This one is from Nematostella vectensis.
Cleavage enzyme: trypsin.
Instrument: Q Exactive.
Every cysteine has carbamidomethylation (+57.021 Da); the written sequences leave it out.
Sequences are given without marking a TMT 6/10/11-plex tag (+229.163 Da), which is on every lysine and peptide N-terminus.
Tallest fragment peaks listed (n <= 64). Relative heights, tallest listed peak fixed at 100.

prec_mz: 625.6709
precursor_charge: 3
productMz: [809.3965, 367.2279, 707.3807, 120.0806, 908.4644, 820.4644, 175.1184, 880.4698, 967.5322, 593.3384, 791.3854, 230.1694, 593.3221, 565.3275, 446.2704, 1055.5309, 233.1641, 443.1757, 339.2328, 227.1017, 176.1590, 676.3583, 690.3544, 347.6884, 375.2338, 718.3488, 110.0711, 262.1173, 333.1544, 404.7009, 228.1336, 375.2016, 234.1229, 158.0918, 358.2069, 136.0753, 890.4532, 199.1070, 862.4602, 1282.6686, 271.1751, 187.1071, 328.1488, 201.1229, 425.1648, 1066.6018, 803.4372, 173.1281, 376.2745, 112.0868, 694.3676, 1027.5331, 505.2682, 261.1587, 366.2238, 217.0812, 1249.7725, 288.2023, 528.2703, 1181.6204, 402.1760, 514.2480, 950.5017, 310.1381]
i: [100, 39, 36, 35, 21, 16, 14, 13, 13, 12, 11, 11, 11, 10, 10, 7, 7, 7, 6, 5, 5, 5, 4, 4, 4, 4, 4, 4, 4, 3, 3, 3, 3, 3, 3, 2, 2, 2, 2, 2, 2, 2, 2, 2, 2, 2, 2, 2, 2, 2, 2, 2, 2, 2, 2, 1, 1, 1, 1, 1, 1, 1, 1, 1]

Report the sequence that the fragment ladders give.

Taking the precursor at m/z 625.6709 with its charge of 3+, we get a neutral mass of 1873.991 Da.

The y ladder begins at 19.018 (water plus a proton) and is read from the C-terminus:
y1 175.1184: +156.1006 = R
y2 288.2023: +113.0839 = L/I
y3 375.2338: +87.0315 = S
y4 446.2704: +71.0366 = A
y5 593.3384: +147.0680 = F
y6 707.3807: +114.0423 = N
y7 820.4644: +113.0837 = L/I
y8 967.5322: +147.0678 = F
y9 1066.6018: +99.0696 = V
y10 1181.6204: +115.0186 = D
Remainder from the last y ion to MH+: 693.38 = residues left unassigned

Stepping through the b ions from the N-terminus, beginning from a proton (1.007):
b1 367.2279: +366.2206 = H with the terminal +229.16
b3 593.3221: +226.0942 = a gap that may be E + P (this step gives no order)
b4 694.3676: +101.0455 = T
b5 809.3965: +115.0289 = D
b6 908.4644: +99.0679 = V
b7 1055.5309: +147.0665 = F
b9 1282.6686: +227.1377 = a gap that may be A + R, or L/I + N, or Q + V (this step gives no order)

These singly charged ions give only part of the sequence: H<gap 226.0942>TDVFLNFASLR. Read L as L or I.

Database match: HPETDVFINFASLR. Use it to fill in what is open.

- PE: calculated 226.095, observed 226.0942
The peptide's calculated mass is 1873.989 Da.

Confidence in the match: 99%
Explained peaks: imm(H) = 110.0711 | imm(R-NH3) = 112.0868 | imm(F) = 120.0806 | y1-NH3 = 158.0918 | internal SL-CO = 173.1281 | y1 = 175.1184 | internal PE-CO = 199.1070 | internal SL = 201.1229 | internal TD = 217.0812 | internal PE = 227.1017 | internal IN = 228.1336 | tag ion = 230.1694 | internal FI-CO = 233.1641 | internal NF-CO = 234.1229 | internal FI = 261.1587 | internal NF = 262.1173 | y2-NH3 = 271.1751 | y2 = 288.2023 | internal PET-H2O = 310.1381 | internal PET = 328.1488 | internal NFA = 333.1544 | a1 = 339.2328 | b4++ = 347.6884 | y3-NH3 = 358.2069 | b1 = 367.2279 | internal FIN = 375.2016 | y3 = 375.2338 | internal PETD = 443.1757 | y4 = 446.2704 | b7++ = 528.2703 | a3 = 565.3275 | b3 = 593.3221 | y5 = 593.3384 | b4-H2O = 676.3583 | y6-NH3 = 690.3544 | b4 = 694.3676 | y6 = 707.3807 | b5-H2O = 791.3854 | y7-NH3 = 803.4372 | b5 = 809.3965 | y7 = 820.4644 | a6 = 880.4698 | b6-H2O = 890.4532 | b6 = 908.4644 | y8-NH3 = 950.5017 | y8 = 967.5322 | a7 = 1027.5331 | b7 = 1055.5309 | y9 = 1066.6018 | y10 = 1181.6204 | b9 = 1282.6686